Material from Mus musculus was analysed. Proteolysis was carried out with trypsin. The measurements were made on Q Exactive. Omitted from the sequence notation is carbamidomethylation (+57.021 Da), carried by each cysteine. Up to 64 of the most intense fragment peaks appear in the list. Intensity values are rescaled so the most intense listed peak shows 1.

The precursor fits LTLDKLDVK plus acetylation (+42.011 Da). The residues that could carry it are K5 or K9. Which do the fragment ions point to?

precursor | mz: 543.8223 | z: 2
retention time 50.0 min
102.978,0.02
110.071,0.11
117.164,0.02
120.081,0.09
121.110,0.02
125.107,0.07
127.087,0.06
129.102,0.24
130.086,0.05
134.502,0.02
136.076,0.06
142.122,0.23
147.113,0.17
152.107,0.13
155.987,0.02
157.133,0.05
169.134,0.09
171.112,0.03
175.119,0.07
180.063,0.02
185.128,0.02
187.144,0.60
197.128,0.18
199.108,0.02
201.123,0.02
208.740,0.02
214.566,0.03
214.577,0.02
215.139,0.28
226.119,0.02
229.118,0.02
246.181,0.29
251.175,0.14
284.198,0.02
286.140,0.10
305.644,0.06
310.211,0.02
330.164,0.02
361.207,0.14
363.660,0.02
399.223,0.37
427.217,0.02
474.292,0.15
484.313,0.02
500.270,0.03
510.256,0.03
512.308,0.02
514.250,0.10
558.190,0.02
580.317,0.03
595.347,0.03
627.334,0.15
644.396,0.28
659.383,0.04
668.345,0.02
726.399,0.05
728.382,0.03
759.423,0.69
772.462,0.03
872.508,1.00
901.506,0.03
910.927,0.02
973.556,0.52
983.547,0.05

It is on K5, making the peptide LTLDK[Acetyl]LDVK. Take y1 at 147.113, y2 at 246.181 and y4 at 474.292: this evidence fits K5 and not K9.

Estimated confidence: 99%
What each peak is: 872.508 (y7), 759.423 (y6), 187.144 (a2), 973.556 (y8), 399.223 (int(LDK[Acetyl])), 246.181 (y2), 644.396 (y5), 215.139 (b2), 129.102 (y1-H2O), 197.128 (b2-H2O), 147.113 (y1), 474.292 (y4), 361.207 (y3), 286.140 (int(DK[Acetyl])), 514.250 (int(DK[Acetyl]LD)), 130.086 (y1-NH3), 595.347 (b5-H2O), 500.270 (int(TLDK[Acetyl])), 201.123 (int(LD-CO)), 310.211 (b3-H2O), 284.198 (int(K[Acetyl]L)), 229.118 (int(LD)), 330.164 (int(TLD)), 512.308 (int(LDK[Acetyl]L))